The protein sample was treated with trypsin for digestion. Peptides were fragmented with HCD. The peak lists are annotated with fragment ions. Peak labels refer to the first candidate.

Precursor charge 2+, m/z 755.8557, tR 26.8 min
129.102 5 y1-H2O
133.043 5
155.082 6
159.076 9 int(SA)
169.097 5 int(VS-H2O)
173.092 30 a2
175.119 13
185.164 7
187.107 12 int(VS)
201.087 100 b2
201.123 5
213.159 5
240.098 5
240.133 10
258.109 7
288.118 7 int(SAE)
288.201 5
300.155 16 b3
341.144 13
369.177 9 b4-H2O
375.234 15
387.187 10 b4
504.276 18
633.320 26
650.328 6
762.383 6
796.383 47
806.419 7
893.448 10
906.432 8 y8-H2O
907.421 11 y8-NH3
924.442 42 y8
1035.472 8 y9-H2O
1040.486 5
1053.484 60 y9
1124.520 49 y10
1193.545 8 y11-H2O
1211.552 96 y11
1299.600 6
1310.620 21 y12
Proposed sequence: AEVSAENFESQATK
Confidence: 90%
Other contenders: none
Precursor mass error: +1.4 ppm
Share of listed intensity explained: 69%
Cleavages seen: 5 of 13
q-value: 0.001